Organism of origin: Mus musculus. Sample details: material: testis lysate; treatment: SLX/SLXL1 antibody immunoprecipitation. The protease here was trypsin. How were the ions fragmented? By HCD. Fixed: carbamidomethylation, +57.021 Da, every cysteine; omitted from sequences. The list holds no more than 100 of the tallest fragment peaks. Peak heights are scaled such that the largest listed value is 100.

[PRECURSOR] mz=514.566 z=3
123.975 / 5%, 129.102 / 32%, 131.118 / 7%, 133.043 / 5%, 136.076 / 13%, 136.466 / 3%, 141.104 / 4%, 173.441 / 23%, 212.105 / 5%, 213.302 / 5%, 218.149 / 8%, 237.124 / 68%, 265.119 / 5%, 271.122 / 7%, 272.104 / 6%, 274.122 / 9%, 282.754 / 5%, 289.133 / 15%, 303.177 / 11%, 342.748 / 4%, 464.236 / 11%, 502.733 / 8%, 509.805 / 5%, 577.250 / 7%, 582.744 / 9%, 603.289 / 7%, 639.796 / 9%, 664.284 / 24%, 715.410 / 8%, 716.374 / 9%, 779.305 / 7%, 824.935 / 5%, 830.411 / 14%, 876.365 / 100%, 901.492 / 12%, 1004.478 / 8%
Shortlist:
  TYICKPDSGCQGR 99%
Mods: only the fixed ones
Elemental formula: C62H100N20O22S2
Calculated mass: 1540.6762 Da
Share of listed intensity explained: 56%
Bonds covered: 7 of 12
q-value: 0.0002
Precursor neutral mass: 1540.676 Da
Stretches of unproven order: T1-Y2, G9-R13
Fragment matches: 133.043 = C(cam) immonium | 136.076 = Y immonium | 237.124 = a2 | 265.119 = b2 | 274.122 = IC internal | 289.133 = y5^2 | 502.733 = y9^2 | 577.250 = y5 | 582.744 = y10^2 | 664.284 = y6 | 779.305 = y7 | 876.365 = y8